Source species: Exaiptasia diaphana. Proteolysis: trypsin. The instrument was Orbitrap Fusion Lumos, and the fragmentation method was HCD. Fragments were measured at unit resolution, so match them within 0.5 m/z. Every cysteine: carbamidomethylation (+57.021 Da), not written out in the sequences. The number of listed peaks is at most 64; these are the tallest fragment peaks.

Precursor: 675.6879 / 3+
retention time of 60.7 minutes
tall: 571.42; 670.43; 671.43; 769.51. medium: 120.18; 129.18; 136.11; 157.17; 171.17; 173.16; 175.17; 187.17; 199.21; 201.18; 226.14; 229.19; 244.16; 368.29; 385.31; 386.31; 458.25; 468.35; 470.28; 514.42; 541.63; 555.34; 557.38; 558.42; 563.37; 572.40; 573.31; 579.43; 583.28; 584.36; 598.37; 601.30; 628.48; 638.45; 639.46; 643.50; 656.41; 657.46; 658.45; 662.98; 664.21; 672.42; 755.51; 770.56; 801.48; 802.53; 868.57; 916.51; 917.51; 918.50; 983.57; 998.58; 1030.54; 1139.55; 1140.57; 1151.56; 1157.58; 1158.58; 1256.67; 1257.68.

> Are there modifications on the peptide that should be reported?
No, none.

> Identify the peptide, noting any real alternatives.
ENEDIVKDVDVVVGEPLR (confidence 0.99)

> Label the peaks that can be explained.
571.42 is y5; 670.43 is y6; 769.51 is y7; 671.43 is y6 M+1; 1157.58 is b10; 385.31 is y3; 572.40 is y5 M+1; 175.17 is y1; 1139.55 is b10-H2O; 1158.58 is b10 M+1; 244.16 is b2; 770.56 is y7 M+1; 1140.57 is b10-H2O M+1; 983.57 is y9; 368.29 is y3-NH3; 514.42 is y4; 1256.67 is b11; 583.28 is b5-H2O; 868.57 is y8; 226.14 is b2-H2O; 579.43 is b10(2+); 601.30 is b5; 386.31 is y3 M+1; 157.17 is y1-H2O; 1257.68 is b11 M+1

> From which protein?
Uncharacterized protein (A0A913XS73), residues 133 to 150; it is shared, with other genes numbering 1.

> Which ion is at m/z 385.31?
m/z 385.31 is identified as y3, representing the last 3 residues (PLR), charge 1+.

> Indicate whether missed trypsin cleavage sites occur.
The chain stayed uncut after K7, which makes 1.

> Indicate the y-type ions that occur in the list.
y1, y3, y4, y5, y6, y7, y8 and y9.